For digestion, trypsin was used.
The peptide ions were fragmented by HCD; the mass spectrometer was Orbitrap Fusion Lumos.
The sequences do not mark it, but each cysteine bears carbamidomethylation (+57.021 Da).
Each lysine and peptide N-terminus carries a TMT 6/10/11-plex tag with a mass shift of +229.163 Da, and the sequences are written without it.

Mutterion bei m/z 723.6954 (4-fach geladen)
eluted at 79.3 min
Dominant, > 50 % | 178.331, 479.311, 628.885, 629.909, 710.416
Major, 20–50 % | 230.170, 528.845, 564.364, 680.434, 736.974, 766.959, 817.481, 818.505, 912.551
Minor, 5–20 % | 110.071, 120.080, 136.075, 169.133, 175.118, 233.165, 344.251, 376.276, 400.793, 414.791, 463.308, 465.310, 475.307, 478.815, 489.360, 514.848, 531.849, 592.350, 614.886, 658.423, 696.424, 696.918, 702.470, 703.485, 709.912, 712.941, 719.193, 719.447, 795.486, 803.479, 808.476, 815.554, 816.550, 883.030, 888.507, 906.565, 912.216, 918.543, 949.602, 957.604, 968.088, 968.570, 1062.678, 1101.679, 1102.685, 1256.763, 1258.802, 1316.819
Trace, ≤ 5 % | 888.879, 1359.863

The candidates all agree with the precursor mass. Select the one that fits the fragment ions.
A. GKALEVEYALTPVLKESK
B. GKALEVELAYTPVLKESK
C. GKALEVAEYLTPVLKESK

C; GKALEVAEYLTPVLKESK. Matched b and y ions: 21 for A, 19 for B and 25 for C.

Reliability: high, 99%
Peak labels: 376.276 (y1), 463.308 (y2), 592.350 (y3), 949.602 (y4), 475.307 (y4^2), 531.849 (y5^2), 1258.802 (y7), 629.909 (y7^2), 1359.863 (y8), 680.434 (y8^2), 736.974 (y9^2), 818.505 (y10^2), 883.030 (y11^2), 918.543 (y12^2), 968.088 (y13^2), 414.791 (b4^2), 957.604 (b5), 479.311 (b5^2), 528.845 (b6^2), 564.364 (b7^2), 1256.763 (b8), 628.885 (b8^2), 710.416 (b9^2), 766.959 (b10^2), 817.481 (b11^2), 808.476 (b11-H2O^2), 719.193 (prec-H2O^4), 719.447 (prec-NH3^4), 136.075 (Y immonium), 230.170 (whole tag)